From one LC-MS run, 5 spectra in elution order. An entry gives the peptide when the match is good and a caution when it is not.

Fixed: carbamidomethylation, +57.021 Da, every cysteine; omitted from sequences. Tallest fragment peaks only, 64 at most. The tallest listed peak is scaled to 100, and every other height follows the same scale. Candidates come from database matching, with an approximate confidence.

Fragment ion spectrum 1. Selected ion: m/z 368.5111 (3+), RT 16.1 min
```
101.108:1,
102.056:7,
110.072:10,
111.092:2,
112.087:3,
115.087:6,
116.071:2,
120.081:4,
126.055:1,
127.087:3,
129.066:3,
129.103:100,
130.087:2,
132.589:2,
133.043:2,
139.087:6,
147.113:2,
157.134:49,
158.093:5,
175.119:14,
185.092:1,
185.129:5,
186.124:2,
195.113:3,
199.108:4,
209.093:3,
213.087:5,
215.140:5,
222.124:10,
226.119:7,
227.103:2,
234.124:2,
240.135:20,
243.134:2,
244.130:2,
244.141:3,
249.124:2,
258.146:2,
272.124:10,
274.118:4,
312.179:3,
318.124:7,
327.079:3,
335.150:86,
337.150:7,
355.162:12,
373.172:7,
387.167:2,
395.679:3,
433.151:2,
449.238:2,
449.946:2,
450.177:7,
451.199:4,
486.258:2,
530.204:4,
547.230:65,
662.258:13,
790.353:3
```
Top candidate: ALEKDPDCR (99%)
Mods: only the fixed ones
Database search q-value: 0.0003
Annotated peaks: 175.12 -> y(1)+ | 335.15 -> y(2)+ | 450.18 -> y(3)+ | 547.23 -> y(4)+ | 274.12 -> y(4)++ | 662.26 -> y(5)+ | 790.35 -> y(6)+ | 395.68 -> y(6)++ | 185.13 -> b(2)+ | 158.09 -> y(1)-NH3+ | 318.12 -> y(2)-NH3+ | 433.15 -> y(3)-NH3+ | 530.20 -> y(4)-NH3+ | 387.17 -> y(6)-NH3++ | 451.20 -> y(7)-H2O++ | 157.13 -> a(2)+ | 185.09 -> DP-CO internal | 213.09 -> DP internal | 215.14 -> LE-CO internal | 240.14 -> EK-H2O internal | 243.13 -> LE internal | 244.13 -> KD internal | 258.15 -> EK internal | 355.16 -> EKD-H2O internal | 373.17 -> EKD internal | 486.26 -> LEKD internal | 101.11 -> imm(K) | 102.06 -> imm(E) | 112.09 -> imm(R-NH3) | 133.04 -> imm(C(cam))

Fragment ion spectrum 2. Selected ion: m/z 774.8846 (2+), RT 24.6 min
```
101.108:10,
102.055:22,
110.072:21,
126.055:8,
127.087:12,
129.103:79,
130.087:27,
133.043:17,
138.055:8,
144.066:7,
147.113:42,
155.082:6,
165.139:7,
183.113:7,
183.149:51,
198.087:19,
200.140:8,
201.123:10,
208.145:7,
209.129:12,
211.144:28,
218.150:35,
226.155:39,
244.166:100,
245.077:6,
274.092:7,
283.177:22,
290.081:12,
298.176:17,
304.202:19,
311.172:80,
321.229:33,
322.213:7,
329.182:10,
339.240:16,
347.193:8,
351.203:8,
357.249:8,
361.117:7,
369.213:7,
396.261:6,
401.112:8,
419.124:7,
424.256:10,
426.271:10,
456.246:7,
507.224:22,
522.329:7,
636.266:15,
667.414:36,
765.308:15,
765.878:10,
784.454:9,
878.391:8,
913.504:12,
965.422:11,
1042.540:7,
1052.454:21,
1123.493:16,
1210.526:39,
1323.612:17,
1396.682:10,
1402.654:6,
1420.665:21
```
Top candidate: KPLSASSIEECEAK (99%)
Mods: only the fixed ones
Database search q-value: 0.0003
Annotated peaks: 147.11 -> y(1)+ | 218.15 -> y(2)+ | 347.19 -> y(3)+ | 507.22 -> y(4)+ | 636.27 -> y(5)+ | 765.31 -> y(6)+ | 878.39 -> y(7)+ | 965.42 -> y(8)+ | 1052.45 -> y(9)+ | 1123.49 -> y(10)+ | 1210.53 -> y(11)+ | 1323.61 -> y(12)+ | 1420.67 -> y(13)+ | 226.16 -> b(2)+ | 339.24 -> b(3)+ | 426.27 -> b(4)+ | 784.45 -> b(8)+ | 913.50 -> b(9)+ | 1042.54 -> b(10)+ | 1402.65 -> b(13)+ | 129.10 -> y(1)-H2O+ | 130.09 -> y(1)-NH3+ | 200.14 -> y(2)-H2O+ | 201.12 -> y(2)-NH3+ | 329.18 -> y(3)-H2O+ | 208.15 -> b(2)-H2O+ | 209.13 -> b(2)-NH3+ | 321.23 -> b(3)-H2O+ | 322.21 -> b(3)-NH3+ | 101.11 -> a(1)+ | 765.88 -> p-H2O++ | 183.15 -> PL-CO internal | 211.14 -> PL internal | 290.08 -> EC internal | 298.18 -> PLS internal | 361.12 -> CEA internal | 369.21 -> PLSA internal | 401.11 -> EEC-H2O internal | 419.12 -> EEC internal | 456.25 -> PLSAS internal | 102.06 -> imm(E) | 133.04 -> imm(C(cam))

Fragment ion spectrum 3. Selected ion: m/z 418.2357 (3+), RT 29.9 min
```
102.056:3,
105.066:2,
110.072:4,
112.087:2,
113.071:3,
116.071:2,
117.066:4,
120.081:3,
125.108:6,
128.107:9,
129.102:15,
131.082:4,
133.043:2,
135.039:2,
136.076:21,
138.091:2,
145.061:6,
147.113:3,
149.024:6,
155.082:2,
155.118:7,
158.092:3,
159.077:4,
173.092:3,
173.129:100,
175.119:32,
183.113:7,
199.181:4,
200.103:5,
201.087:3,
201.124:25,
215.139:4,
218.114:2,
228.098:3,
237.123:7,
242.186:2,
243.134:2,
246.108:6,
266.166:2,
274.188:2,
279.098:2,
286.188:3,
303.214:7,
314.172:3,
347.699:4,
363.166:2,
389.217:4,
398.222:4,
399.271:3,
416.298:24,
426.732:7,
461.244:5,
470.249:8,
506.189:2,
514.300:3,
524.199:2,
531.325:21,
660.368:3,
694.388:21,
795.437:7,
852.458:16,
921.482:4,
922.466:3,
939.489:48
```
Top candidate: unknown

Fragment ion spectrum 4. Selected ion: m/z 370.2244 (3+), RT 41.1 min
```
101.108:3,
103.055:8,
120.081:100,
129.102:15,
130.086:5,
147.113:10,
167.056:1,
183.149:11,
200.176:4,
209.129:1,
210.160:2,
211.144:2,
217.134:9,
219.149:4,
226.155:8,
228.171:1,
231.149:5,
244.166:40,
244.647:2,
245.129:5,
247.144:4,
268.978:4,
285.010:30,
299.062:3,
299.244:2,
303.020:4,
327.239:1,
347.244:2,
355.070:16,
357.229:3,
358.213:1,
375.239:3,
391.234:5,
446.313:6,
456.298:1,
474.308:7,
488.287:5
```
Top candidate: KVFVFPFPK (99%)
Mods: none
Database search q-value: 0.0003
Annotated peaks: 147.11 -> y(1)+ | 244.17 -> y(2)+ | 391.23 -> y(3)+ | 488.29 -> y(4)+ | 244.65 -> y(4)++ | 228.17 -> b(2)+ | 375.24 -> b(3)+ | 474.31 -> b(4)+ | 129.10 -> y(1)-H2O+ | 130.09 -> y(1)-NH3+ | 226.16 -> y(2)-H2O+ | 210.16 -> b(2)-H2O+ | 211.14 -> b(2)-NH3+ | 357.23 -> b(3)-H2O+ | 358.21 -> b(3)-NH3+ | 456.30 -> b(4)-H2O+ | 101.11 -> a(1)+ | 200.18 -> a(2)+ | 347.24 -> a(3)+ | 446.31 -> a(4)+ | 217.13 -> FP-CO internal | 219.15 -> VF-CO internal | 245.13 -> FP internal | 247.14 -> VF internal | 120.08 -> imm(F)

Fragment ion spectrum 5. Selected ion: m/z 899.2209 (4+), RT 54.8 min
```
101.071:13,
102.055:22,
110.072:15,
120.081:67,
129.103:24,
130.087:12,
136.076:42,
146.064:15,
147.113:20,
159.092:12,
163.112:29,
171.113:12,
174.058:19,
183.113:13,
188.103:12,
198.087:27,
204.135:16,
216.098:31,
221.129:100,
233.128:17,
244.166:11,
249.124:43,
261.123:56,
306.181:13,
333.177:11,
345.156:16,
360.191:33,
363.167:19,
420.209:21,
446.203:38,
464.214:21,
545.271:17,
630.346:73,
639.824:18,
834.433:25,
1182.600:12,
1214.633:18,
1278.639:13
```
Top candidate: TFNTVPYVVGLNKHEFGWILPTVM[+15.9949]GFPLSEGK (90%)
Mods: oxidation on M24
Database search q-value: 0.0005
Annotated peaks: 147.11 -> y(1)+ | 204.14 -> y(2)+ | 333.18 -> y(3)+ | 420.21 -> y(4)+ | 630.35 -> y(6)+ | 834.43 -> y(8)+ | 1278.64 -> y(12)+ | 639.82 -> y(12)++ | 249.12 -> b(2)+ | 363.17 -> b(3)+ | 464.21 -> b(4)+ | 129.10 -> y(1)-H2O+ | 130.09 -> y(1)-NH3+ | 345.16 -> b(3)-H2O+ | 446.20 -> b(4)-H2O+ | 545.27 -> b(5)-H2O+ | 221.13 -> a(2)+ | 171.11 -> GL internal | 188.10 -> NT-CO internal | 198.09 -> NT-H2O internal | 216.10 -> NT internal | 233.13 -> PY-CO internal | 261.12 -> PY internal | 360.19 -> VPY internal | 102.06 -> imm(E) | 110.07 -> imm(H) | 120.08 -> imm(F) | 136.08 -> imm(Y) | 159.09 -> imm(W)

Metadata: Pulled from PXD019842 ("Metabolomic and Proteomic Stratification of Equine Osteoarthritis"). The analysed material came from Equus caballus. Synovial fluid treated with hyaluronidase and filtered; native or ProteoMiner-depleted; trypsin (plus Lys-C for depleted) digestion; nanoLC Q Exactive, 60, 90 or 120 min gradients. Experimental condition: material: synovial fluid; extract: native (no depletion). Protein cleavage by trypsin. Spectra from Q Exactive.